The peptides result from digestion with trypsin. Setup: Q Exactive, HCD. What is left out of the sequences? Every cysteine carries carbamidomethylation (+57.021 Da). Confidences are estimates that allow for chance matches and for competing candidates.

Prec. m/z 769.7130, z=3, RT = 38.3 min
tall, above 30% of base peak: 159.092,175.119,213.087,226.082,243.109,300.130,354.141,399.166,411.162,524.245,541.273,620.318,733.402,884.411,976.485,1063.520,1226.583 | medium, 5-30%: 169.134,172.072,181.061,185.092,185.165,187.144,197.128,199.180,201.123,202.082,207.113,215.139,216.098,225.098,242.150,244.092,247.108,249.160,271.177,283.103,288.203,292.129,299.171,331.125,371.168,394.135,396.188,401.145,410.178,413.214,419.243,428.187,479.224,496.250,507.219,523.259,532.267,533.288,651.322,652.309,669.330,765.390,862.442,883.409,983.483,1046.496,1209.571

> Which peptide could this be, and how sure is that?
QNQGIQIGNQYSNELSNMLR (99%)

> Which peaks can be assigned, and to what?
1063.52 (y9) | 620.32 (y5) | 733.40 (y6) | 175.12 (y1) | 411.16 (b4-NH3) | 226.08 (b2-NH3) | 243.11 (b2) | 541.27 (b5) | 1226.58 (y10) | 976.49 (y8) | 524.25 (b5-NH3) | 354.14 (b3-NH3) | 300.13 (internal NQG) | 202.08 (internal SN) | 862.44 (y7) | 523.26 (b5-H2O) | 669.33 (b6) | 413.21 (internal NQGI) | 172.07 (internal GN) | 533.29 (y4) | 288.20 (y2) | 651.32 (b6-H2O) | 225.10 (b2-H2O) | 1046.50 (y9-NH3) | 299.17 (internal QGI) | 242.15 (internal IQ) | 765.39 (b7-NH3) | 201.12 (internal LS) | 371.17 (b3) | 419.24 (y3) | 428.19 (b4) | 244.09 (internal NE) | 331.13 (internal SNE) | 652.31 (b6-NH3) | 271.18 (y2-NH3) | 216.10 (internal NE-CO) | 410.18 (b4-H2O) | 292.13 (internal QY) | 532.27 (y9(2+))